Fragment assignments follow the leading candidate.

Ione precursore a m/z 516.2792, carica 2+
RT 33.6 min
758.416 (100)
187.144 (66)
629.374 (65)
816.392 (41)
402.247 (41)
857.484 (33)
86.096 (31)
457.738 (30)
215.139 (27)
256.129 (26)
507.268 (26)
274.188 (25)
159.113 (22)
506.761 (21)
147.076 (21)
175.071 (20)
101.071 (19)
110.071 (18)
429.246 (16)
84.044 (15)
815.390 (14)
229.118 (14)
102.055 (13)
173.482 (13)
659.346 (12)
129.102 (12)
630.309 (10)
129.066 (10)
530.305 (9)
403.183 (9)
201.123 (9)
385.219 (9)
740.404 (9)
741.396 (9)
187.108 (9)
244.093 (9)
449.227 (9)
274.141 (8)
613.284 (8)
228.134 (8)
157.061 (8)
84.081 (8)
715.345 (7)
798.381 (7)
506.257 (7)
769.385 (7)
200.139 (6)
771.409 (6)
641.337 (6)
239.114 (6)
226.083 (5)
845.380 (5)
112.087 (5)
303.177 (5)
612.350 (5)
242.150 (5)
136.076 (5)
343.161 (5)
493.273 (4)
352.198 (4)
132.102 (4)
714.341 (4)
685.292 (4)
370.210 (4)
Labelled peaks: 274.188 = y2 +RV; 402.247 = y3 +Q; 629.374 = y5 +NI; 758.416 = y6 +E; 857.484 = y7 +V; 429.246 = y7 2+; 175.071 = b2 +SS; 274.141 = b3 +V; 403.183 = b4 +E; 630.309 = b6 +NI; 457.738 = b8 2+ +QR; 385.219 = y3-NH3; 612.350 = y5-NH3; 740.404 = y6-H2O; 741.396 = y6-NH3; 157.061 = b2-H2O; 256.129 = b3-H2O; 613.284 = b6-NH3; 449.227 = b8-NH3 2+; 147.076 = a2; 507.268 = parent-H2O 2+; 159.113 = internal SV-CO; 187.108 = internal SV; 200.139 = internal NI-CO; 201.123 = internal VE-CO; 226.083 = internal EN-H2O; 228.134 = internal NI; 229.118 = internal VE; 242.150 = internal IQ; 244.093 = internal EN; 343.161 = internal VEN; 84.044 = imm(E-H2O); 86.096 = imm(L/I); 101.071 = imm(Q); 102.055 = imm(E); 112.087 = imm(R-NH3)
Best hit: SSVENIQRV (99%)
Elemental formula: C42H74N14O16 | Bond coverage: 6 of 8 | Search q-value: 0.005 | Source protein: Junction plakoglobin (JUP, P14923) | Order not shown by the fragments: N5-I6

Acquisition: Organism(s): Homo sapiens. Sample details: run type: fraction series; strain: SK-N-MC expressing HLA-A*02:01; material: cells; health: Ewing sarcoma; treatment: interferon gamma; dose: 100 IU/mL; time: 24 h; extract: HLA class I peptides (bb7.2 immunoprecipitation); fraction: 2. These peptides were analyzed without prior protease digestion. MS2 spectra: HCD, acquired on Orbitrap Fusion.